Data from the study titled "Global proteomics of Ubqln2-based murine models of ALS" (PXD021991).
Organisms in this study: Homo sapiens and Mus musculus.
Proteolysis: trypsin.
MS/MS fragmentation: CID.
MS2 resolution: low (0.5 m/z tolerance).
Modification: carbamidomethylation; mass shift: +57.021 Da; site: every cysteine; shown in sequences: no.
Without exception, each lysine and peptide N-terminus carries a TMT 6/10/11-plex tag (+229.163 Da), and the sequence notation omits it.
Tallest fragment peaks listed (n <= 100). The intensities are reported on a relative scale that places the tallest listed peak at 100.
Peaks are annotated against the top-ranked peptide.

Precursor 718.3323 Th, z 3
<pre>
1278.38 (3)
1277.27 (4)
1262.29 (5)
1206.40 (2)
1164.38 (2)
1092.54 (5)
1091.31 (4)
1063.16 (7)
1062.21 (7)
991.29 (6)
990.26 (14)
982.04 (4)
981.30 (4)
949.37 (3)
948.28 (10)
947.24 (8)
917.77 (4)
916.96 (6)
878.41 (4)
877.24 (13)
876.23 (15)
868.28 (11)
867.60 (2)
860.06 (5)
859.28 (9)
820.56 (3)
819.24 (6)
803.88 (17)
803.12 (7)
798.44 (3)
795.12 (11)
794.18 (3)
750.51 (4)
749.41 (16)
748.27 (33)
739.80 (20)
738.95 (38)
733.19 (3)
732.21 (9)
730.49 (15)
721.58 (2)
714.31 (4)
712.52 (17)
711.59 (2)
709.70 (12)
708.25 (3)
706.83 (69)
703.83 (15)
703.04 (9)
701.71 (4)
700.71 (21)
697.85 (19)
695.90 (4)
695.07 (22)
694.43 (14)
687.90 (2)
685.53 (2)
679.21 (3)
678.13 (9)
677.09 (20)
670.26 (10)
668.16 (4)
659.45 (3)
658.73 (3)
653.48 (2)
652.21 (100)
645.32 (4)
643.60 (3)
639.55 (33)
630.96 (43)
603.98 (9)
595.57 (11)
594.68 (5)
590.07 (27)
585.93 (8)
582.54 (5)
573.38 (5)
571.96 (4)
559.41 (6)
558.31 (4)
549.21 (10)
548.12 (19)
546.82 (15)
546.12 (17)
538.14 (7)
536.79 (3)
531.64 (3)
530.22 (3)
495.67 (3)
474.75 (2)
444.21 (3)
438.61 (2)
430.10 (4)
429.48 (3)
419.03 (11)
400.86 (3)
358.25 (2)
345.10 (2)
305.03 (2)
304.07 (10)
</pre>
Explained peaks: y2 304.07, y3 419.03, y9++ 531.64, b9++ 546.12, y4 548.12, b3 558.31, b10++ 603.98, b11++ or y11++ 639.55, b4 645.32, y5 677.09, y5 isotope 678.13, b12-H2O++ 694.43, b12++ 703.83, parent-H2O+++ 712.52, b5-H2O 714.31, b5 732.21, b5 isotope 733.19, b13++ 738.95, y6 748.27, y6 isotope 749.41, y15++ 798.44, b14++ 803.88, b6 819.24, b15++ 868.28, y7 or b7 876.23, y8 947.24, b8 or b17++ 990.26, y9 1062.21, b9 1091.31, b10 1206.40
ID: QLSSSSGNTDAQAEEDER
Assignment confidence: very high
Chemical formula: C81[13C]4H138N25[15N]O39
Calculated monoisotopic mass: 2151.9719 Da
Error: +1.5 ppm
Cleavages seen: 11 of 17
Measured neutral mass: 2151.975 Da
Residues whose order the peaks leave open: Q1-S3, G7-T9, A11-Q12, E17-R18